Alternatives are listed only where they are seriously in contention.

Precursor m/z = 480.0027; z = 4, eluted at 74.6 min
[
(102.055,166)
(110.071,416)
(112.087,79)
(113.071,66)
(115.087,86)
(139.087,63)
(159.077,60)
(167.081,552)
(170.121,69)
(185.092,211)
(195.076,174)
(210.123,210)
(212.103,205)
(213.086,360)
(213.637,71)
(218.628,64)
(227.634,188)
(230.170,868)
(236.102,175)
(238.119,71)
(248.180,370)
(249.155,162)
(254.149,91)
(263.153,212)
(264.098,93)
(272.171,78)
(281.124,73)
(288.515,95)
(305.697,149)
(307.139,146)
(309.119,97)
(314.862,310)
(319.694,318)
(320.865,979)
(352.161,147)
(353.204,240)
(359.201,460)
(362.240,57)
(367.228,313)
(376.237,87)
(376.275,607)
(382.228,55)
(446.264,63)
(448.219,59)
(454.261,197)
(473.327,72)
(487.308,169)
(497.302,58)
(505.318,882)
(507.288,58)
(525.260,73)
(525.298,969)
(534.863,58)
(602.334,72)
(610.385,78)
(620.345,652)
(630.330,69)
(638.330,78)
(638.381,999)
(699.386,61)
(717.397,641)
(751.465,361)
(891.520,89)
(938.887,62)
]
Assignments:
376.28 y1 +K(tmt)
505.32 y2 +E
620.35 y3 +D
717.40 y4 +P
359.20 y4(2+)
367.23 b1 +(tmt)-H
454.26 b2 +S
227.63 b2(2+)
525.30 b3 +A
263.15 b3(2+)
638.38 b4 +I
319.69 b4(2+)
751.47 b5 +L
376.24 b5(2+)
487.31 y2-H2O
602.33 y3-H2O
699.39 y4-H2O
218.63 b2-H2O(2+)
507.29 b3-H2O
254.15 b3-H2O(2+)
891.52 b7-H3PO4
446.26 b7-H3PO4(2+)
497.30 a3
610.39 a4
159.08 int SA
185.09 int PD-CO
212.10 int PN
213.09 int PD
102.06 imm E
110.07 imm H
230.17 whole tag
Call: (tmt)-HSAILAS(ph)PNPDEK(tmt) (prob. 99%)
PTMs: a TMT 6/10/11-plex tag on the N-terminus, phosphorylation on S7 and a TMT 6/10/11-plex tag on K13; Theoretical neutral mass: 1915.9810 Da; Bonds covered: 9 of 12; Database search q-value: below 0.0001; Species: Mus musculus; Measured neutral mass: 1915.982 Da

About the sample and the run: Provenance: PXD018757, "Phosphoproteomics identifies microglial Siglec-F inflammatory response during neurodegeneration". Source organism: Mus musculus. Proteins were cut into peptides with trypsin. Tandem mass spectra were obtained by HCD.